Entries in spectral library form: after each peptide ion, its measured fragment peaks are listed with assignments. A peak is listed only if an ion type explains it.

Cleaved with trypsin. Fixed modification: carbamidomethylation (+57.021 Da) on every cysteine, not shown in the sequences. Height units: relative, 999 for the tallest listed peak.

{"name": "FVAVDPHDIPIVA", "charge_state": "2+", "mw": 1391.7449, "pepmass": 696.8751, "peak_mz": [399.255, 441.209, 497.751, 546.273, 546.774, 748.367, 881.419, 994.497, 1075.575, 1146.618, 1204.622], "i": [470, 214, 234, 665, 880, 136, 502, 456, 163, 234, 999], "label": ["y4", "b8++", "b9++", "b10++", "b10++ isotope", "b7-H2O", "b8", "b9", "y10", "y11", "b11"]}
P(correct): 99%

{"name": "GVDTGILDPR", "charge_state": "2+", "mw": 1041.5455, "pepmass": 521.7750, "peak_mz": [217.078, 254.157, 255.141, 272.120, 272.167, 355.152, 373.165, 387.191, 412.179, 430.191, 500.278, 512.769, 525.262, 613.359, 638.343, 670.383, 771.429, 886.453], "i": [42, 30, 74, 63, 999, 31, 43, 162, 55, 106, 361, 32, 112, 123, 50, 804, 445, 575], "label": ["internal-DT", "y2-H2O", "y2-NH3", "b3", "y2", "b4-H2O", "b4", "y3", "b5-H2O", "b5", "y4", "precursor-H2O++", "b6-H2O", "y5", "b7-H2O", "y6", "y7", "y8"]}
P(correct): 99%

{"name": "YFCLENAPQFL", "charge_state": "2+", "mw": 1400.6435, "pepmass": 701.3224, "peak_mz": [279.165, 283.136, 283.144, 297.151, 403.161, 407.220, 471.163, 487.247, 504.276, 575.314, 713.283, 827.332, 881.351, 898.369, 978.398, 1270.537], "i": [275, 179, 268, 148, 604, 190, 698, 165, 999, 195, 249, 139, 315, 896, 148, 261], "label": ["y2", "internal-NAP", "a2", "internal-APQ", "internal-CLE", "y3", "b3", "y4-NH3", "y4", "y5", "b5", "b6", "b7-NH3", "b7", "b8-NH3", "b10"]}
P(correct): 99%

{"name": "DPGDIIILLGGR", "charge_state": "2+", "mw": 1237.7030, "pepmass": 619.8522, "peak_mz": [270.105, 289.157, 383.187, 385.130, 402.242, 470.219, 480.208, 498.214, 515.328, 593.287, 611.300, 628.408, 724.383, 741.494, 837.469, 854.579, 969.610, 1123.673, 1238.702], "i": [41, 163, 147, 623, 189, 128, 50, 498, 309, 63, 340, 609, 119, 999, 82, 160, 97, 326, 937], "label": ["b3", "y3", "internal-PGDI", "b4", "y4", "a5", "b5-H2O", "b5", "y5", "b6-H2O", "b6", "y6", "b7", "y7", "b8", "y8", "y9", "y11", "precursor"]}
P(correct): 99%